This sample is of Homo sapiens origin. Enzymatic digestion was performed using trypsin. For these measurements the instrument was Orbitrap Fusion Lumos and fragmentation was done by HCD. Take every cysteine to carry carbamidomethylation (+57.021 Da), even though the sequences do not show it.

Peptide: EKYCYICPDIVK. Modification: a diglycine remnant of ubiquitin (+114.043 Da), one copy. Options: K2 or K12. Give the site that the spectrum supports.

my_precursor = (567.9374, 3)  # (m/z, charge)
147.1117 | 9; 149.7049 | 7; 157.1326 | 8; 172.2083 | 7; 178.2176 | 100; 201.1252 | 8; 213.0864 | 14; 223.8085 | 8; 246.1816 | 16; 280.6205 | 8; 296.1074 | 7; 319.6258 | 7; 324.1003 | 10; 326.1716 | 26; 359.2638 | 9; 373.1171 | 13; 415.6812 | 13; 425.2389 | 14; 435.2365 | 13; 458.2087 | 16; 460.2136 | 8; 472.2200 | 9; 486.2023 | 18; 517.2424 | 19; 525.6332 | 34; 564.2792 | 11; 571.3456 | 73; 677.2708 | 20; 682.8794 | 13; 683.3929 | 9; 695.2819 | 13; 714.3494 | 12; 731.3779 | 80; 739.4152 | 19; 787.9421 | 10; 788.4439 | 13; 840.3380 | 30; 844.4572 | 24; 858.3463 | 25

The modification is assigned to K2: EK(gg)YCYICPDIVK. A fit to y5 at 571.3456, y6 at 731.3779 and b5 at 858.3463 is obtained with K2 and not with K12.

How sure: almost certain, 99%
Interpreted peaks: 147.1117 -> y1, 246.1816 -> y2, 359.2638 -> y3, 571.3456 -> y5, 731.3779 -> y6, 844.4572 -> y7, 695.2819 -> b4, 858.3463 -> b5, 714.3494 -> y6-NH3, 517.2424 -> b3-H2O, 677.2708 -> b4-H2O, 840.3380 -> b5-H2O, 213.0864 -> internal PD, 296.1074 -> internal YC-CO, 324.1003 -> internal YC, 326.1716 -> internal PDI, 373.1171 -> internal CPD, 425.2389 -> internal PDIV, 486.2023 -> internal ICPD